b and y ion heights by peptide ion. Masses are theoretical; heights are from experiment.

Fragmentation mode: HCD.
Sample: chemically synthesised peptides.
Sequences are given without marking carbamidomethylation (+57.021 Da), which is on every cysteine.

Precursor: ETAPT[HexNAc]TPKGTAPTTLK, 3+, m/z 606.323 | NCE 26
147.113(20.0) y(1)
260.197(30.0) y(2)
302.135(6.0) b(3)
361.245(9.0) y(3)
507.303(22.0) y(10)^2+
557.827(30.0) y(11)^2+
559.345(50.0) y(5)
630.382(10.0) y(6)
788.451(25.0) y(8)
793.935(38.0) y(14)^2+
1013.599(100.0) y(10)
1114.647(9.0) y(11)

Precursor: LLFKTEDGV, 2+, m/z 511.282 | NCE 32
118.086(13.0) y(1)
175.108(9.0) y(2)
227.175(27.0) b(2)
290.135(7.0) y(3)
374.244(1.0) b(3)
520.225(11.0) y(5)
603.386(2.0) b(5)
732.429(2.0) b(6)
795.388(100.0) y(7)
847.456(3.0) b(7)
904.477(7.0) b(8)
908.472(20.0) y(8)

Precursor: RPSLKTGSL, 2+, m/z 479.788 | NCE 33
132.102(33.0) y(1)
219.134(50.0) y(2)
254.161(10.0) b(2)
276.155(7.0) y(3)
291.690(2.0) b(5)^2+
341.193(10.0) b(3)
342.214(21.0) b(6)^2+
370.724(28.0) b(7)^2+
377.203(9.0) y(4)
401.737(8.0) y(8)^2+
414.240(60.0) b(8)^2+
454.277(49.0) b(4)
505.298(14.0) y(5)
582.372(100.0) b(5)
618.382(3.0) y(6)
683.420(26.0) b(6)
705.414(6.0) y(7)
740.441(37.0) b(7)
802.467(23.0) y(8)
827.473(11.0) b(8)